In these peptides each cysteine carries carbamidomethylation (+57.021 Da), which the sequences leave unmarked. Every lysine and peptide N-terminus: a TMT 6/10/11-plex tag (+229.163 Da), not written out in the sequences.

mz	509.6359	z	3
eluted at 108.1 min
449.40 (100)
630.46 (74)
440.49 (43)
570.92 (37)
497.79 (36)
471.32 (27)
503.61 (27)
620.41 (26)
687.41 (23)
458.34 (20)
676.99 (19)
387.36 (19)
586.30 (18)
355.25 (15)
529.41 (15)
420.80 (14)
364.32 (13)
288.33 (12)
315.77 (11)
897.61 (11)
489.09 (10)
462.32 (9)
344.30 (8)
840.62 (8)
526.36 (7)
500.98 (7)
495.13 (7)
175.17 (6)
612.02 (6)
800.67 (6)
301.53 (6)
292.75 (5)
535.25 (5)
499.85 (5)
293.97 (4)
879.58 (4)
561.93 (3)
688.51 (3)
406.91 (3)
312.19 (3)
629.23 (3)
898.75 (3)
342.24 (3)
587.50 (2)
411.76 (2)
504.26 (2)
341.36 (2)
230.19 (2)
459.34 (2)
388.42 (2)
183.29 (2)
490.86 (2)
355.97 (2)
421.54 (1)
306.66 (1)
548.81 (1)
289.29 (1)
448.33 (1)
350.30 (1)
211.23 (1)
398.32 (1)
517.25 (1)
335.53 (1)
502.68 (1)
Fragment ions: y1 = 175.17 | y2 = 288.33 | y3 = 387.36 | y4 = 458.34 | y5 = 586.30 | y6 = 687.41 | y6²⁺ = 344.30 | y7 = 800.67 | y8 = 897.61 | y8²⁺ = 449.40 | y9²⁺ = 499.85 | b3 = 529.41 | b4 = 630.46 | b4²⁺ = 315.77 | b5²⁺ = 364.32 | b6 = 840.62 | b6²⁺ = 420.80 | b7²⁺ = 471.32 | b9²⁺ = 570.92 | b10²⁺ = 620.41 | b11²⁺ = 676.99 | y8-H2O = 879.58 | b7-H2O²⁺ = 462.32 | b8-H2O²⁺ = 526.36 | b9-H2O²⁺ = 561.93 | y8-H2O²⁺ or y4-H2O = 440.49 | y3 iso1 = 388.42 | y4 iso1 = 459.34 | y5 iso1 = 587.50 | y6 iso1 = 688.51 | y8 iso1 = 898.75
Putative peptide: APMTPLTQAVLR - very high
Monoisotopic mass: 1525.8853 Da | Precursor error: +0.4 ppm | Intensity explained: 77% | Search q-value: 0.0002 | Observed mass: 1525.886 Da | Residues the ladder does not order: A1-M3

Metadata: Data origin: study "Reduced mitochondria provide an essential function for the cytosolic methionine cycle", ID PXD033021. The origin of the sample is Paratrimastix pyriformis. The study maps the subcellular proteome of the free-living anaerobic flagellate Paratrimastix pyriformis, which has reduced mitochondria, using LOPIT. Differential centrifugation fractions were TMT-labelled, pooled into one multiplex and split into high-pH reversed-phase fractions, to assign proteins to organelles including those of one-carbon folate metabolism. Recorded for this sample: material: cells; tmt channels: differential centrifugation subcellular fractions (LOPIT). Digest: trypsin. Mass spectrometer Orbitrap Fusion, fragmentation CID. The fragment scans are low resolution (about ±0.5 m/z).